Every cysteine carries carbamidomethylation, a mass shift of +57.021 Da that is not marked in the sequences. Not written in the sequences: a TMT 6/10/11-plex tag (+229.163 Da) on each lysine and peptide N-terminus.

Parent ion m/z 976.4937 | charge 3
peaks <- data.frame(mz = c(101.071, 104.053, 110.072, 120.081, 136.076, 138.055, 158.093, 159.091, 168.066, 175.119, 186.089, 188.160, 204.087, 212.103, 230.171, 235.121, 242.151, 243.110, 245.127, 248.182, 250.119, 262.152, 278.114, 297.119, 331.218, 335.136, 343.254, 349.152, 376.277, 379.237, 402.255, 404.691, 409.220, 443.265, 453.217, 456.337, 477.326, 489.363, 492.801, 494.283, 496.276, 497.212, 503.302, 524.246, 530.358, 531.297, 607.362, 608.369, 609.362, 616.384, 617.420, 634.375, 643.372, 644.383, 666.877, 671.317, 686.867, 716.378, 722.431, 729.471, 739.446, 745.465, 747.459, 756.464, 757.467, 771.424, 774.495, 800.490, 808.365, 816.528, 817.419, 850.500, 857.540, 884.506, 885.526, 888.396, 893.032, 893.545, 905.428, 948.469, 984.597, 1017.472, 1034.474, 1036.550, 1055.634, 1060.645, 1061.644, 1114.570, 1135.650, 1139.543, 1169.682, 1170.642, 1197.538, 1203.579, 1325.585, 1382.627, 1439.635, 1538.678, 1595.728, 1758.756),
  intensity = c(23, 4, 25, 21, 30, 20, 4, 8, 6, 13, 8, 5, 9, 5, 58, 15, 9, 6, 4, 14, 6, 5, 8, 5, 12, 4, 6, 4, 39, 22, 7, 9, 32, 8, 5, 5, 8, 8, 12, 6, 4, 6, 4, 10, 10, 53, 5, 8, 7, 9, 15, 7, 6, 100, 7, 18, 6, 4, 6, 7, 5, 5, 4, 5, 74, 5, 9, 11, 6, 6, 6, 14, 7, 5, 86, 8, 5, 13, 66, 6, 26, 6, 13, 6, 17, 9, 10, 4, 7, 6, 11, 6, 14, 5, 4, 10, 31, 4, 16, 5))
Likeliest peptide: TAELLQVANYGVGGQYEPHFDFSR
Assignment confidence: very high
Mods: only the fixed ones | Molecular formula: C130[13C]4H196N33[15N]O40 | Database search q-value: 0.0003 | Organism: Homo sapiens | Measured neutral mass: 2926.459 Da
Identified fragments:
| m/z | ion |
|---|---|
| 101.071 | Q immonium |
| 110.072 | H immonium |
| 120.081 | F immonium |
| 136.076 | Y immonium |
| 158.093 | y1-NH3+ |
| 175.119 | y1+ |
| 186.089 | internal AN |
| 230.171 | tag ion |
| 235.121 | internal PH |
| 242.151 | internal LQ |
| 243.110 | internal GGQ |
| 245.127 | y2-NH3+ |
| 250.119 | internal NY-CO |
| 262.152 | y2+ |
| 278.114 | internal NY |
| 331.218 | b1+ |
| 335.136 | internal NYG |
| 349.152 | internal ANY |
| 402.255 | b2+ |
| 404.691 | y6++ |
| 409.220 | y3+ |
| 453.217 | y7++ |
| 497.212 | internal PHFD |
| 503.302 | a3+ |
| 524.246 | y4+ |
| 531.297 | b3+ |
| 616.384 | a4+ |
| 644.383 | b4+ |
| 671.317 | y5+ |
| 729.471 | a5+ |
| 757.467 | b5+ |
| 885.526 | b6+ |
| 888.396 | y7-NH3+ |
| 905.428 | y7+ |
| 984.597 | b7+ |
| 1034.474 | y8+ |
| 1055.634 | b8+ |
| 1169.682 | b9+ |
| 1197.538 | y9+ |
| 1325.585 | y10+ |
| 1382.627 | y11+ |
| 1439.635 | y12+ |
| 1595.728 | y14+ |

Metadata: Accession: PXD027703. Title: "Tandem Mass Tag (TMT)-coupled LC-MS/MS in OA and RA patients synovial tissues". The sample comes from Homo sapiens. Synovial tissue lysed in SDT buffer (SDS, Tris, DTT), trypsin digestion, TMT labelling, high pH reversed-phase fractionation into fractions, LC-MS/MS on Q Exactive. The proteins were cleaved with trypsin. How were the spectra acquired? On Q Exactive, using HCD.